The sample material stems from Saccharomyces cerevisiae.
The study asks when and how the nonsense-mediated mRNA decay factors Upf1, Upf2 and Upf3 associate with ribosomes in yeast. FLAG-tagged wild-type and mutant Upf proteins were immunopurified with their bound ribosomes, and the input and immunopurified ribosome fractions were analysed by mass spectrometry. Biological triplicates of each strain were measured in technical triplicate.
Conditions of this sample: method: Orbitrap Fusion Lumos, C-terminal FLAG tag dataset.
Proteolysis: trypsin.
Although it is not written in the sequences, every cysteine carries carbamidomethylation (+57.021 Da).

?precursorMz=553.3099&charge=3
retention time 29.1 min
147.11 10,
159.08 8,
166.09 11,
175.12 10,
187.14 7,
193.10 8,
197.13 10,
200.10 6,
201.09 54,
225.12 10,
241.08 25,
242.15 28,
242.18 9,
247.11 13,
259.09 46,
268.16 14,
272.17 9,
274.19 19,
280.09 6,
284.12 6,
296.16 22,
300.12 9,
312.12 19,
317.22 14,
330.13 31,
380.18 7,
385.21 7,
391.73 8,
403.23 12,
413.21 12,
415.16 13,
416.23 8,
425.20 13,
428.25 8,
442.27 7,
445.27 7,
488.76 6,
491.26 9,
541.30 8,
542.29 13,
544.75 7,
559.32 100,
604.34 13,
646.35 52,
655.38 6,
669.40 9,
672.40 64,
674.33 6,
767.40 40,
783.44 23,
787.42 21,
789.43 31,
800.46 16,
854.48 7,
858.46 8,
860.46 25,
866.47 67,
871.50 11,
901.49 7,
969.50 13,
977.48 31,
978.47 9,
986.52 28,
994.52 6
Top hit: LKSETIDAQINQGLK [99%]
Theoretical neutral mass: 1656.9046 Da | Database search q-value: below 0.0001 | Protein: Uncharacterized protein YOL098C (YOL098C, Q12496) | Protein positions: 621-635 | Measured neutral mass: 1656.908 Da | Residues the ladder does not order: L1-K2, S3-T5, I10-N11, G13-L14
Assignments: [(147.11, "y1"), (242.18, "b2"), (317.22, "y3"), (385.21, "b7-18^2"), (428.25, "y4-17"), (445.27, "y4"), (541.30, "b5-18"), (542.29, "b5-17"), (559.32, "b5"), (655.38, "y6-17"), (672.40, "b6"), (783.44, "y7-17"), (787.42, "b7"), (800.46, "y7"), (854.48, "y8-17"), (858.46, "b8"), (871.50, "y8"), (969.50, "b9-17"), (986.52, "b9")]